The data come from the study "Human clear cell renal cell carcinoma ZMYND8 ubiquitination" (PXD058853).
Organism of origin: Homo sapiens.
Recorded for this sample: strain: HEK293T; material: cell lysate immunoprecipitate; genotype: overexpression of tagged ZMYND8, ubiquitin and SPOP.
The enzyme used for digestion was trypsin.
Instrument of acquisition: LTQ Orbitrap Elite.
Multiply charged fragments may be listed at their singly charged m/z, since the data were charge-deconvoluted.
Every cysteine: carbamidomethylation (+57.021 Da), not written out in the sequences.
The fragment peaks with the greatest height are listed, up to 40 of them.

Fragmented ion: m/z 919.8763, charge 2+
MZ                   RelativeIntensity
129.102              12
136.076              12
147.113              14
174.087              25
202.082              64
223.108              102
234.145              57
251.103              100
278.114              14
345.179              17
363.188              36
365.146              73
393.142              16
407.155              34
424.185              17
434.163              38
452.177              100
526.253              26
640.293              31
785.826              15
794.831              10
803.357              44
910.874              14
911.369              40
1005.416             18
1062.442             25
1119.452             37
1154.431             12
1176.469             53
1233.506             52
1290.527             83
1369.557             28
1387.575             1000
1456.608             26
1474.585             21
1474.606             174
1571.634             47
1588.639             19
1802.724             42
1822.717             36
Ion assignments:
y1: 147.113
y2: 234.145
y3: 363.188
y4: 526.253
y5: 640.293
y6: 803.357
y8: 1005.416
y9: 1062.442
y10: 1119.452
y11: 1176.469
y12: 1233.506
y13: 1290.527
y14: 1387.575
y15: 1474.606
y16: 1588.639
y16++: 794.831
b2: 251.103
b3: 365.146
b4: 452.177
y1-H2O: 129.102
y3-H2O: 345.179
y14-H2O: 1369.557
y15-H2O: 1456.608
y16-NH3: 1571.634
y16-H2O++: 785.826
b4-H2O: 434.163
a2: 223.108
a4: 424.185
precursor-H2O++: 910.874
precursor-NH3++: 911.369
internal NS-CO: 174.087
internal NS: 202.082
internal YN: 278.114
internal DYN: 393.142
internal NYE: 407.155
imm Y: 136.076
First choice: SYNSPGGGGGSDYNYESK
Certainty: very high, 99%
Could also be: -
Formula: C77H107N21O32
Theoretical neutral mass: 1837.7391 Da
Error: -0.6 ppm
Matched intensity: 96%
Bond coverage: 15 of 17
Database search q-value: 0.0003
Neutral mass: 1837.738 Da
Order not shown by the fragments: S1-Y2, S11-D12